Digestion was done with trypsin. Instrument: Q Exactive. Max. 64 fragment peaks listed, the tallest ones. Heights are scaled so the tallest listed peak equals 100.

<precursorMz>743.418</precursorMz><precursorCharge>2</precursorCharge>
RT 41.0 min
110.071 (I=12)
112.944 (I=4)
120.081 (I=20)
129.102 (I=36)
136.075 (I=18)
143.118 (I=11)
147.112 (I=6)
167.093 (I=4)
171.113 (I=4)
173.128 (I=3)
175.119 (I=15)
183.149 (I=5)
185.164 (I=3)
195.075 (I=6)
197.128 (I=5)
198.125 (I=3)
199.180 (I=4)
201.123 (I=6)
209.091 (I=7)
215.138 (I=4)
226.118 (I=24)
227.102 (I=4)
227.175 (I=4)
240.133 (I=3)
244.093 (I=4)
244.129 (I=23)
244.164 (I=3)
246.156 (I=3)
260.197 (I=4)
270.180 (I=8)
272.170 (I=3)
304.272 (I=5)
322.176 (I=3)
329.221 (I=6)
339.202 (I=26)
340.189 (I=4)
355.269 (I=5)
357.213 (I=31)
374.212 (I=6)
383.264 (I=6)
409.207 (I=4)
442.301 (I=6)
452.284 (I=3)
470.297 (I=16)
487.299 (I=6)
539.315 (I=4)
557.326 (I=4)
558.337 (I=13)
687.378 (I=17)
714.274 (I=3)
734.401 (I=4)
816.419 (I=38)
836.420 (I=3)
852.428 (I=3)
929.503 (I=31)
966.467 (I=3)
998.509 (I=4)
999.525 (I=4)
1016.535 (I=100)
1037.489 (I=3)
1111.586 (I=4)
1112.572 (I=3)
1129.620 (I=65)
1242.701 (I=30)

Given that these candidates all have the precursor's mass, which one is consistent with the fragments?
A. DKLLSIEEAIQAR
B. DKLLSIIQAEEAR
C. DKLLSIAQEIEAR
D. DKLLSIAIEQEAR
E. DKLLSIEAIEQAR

Answer: A

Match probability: 99%
Ions assigned:
y9	1016.54
y10	1129.62
y7	816.42
y8	929.50
b3	357.21
y11	1242.70
b3-18	339.20
b2-18	226.12
b2	244.13
y6	687.38
b4	470.30
y1	175.12
y5	558.34
LS internal	201.12
y3	374.21
y4	487.30
a3	329.22
a4	442.30
KLL internal	355.27
b3-17	340.19
LL-28 internal	199.18
b5-18	539.32
LL internal	227.18
b5	557.33
b9	999.53
b2-17	227.10
b4-18	452.28
LS-28 internal	173.13
y2	246.16